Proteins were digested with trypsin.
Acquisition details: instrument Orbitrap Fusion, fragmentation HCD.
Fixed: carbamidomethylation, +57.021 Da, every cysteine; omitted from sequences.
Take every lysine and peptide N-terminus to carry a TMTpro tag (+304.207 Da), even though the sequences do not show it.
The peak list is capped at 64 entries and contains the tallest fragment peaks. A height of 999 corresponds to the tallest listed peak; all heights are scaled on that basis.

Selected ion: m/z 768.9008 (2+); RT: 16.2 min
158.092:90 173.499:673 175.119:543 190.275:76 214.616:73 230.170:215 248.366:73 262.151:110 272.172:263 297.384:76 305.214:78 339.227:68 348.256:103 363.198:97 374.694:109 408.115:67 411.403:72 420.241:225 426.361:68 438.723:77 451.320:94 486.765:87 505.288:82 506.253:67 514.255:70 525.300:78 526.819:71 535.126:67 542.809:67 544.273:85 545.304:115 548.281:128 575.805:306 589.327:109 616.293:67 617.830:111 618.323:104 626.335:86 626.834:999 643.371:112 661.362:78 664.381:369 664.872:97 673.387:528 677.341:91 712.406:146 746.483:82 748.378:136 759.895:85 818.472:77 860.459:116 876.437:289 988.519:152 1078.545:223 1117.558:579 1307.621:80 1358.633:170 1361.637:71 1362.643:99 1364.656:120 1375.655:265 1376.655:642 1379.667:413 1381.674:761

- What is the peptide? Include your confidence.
  1. DEQAQLGQTSR (very strong, 99%)

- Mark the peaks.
  175.119 y(1) +R, 262.151 y(2) +S, 363.198 y(3) +T, 548.281 y(5) +GQ, 661.362 y(6) +L, 860.459 y(8) +AQ, 988.519 y(9) +Q, 1117.558 y(10) +E, 420.241 b(1) +D, 677.341 b(3) +EQ, 748.378 b(4) +A, 876.437 b(5) +Q, 158.092 y(1)-17, 759.895 parent-18^2+, 305.214 tag ion

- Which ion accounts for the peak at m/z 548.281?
  At m/z 548.281 the ion is y(5), which denotes the last 5 residues (GQTSR), charge 1+.

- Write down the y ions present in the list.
  y1, y2, y3, y5, y6, y8, y9 and y10.

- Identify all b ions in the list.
  b1, b3, b4 and b5.

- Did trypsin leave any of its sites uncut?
  Missed cleavages: none.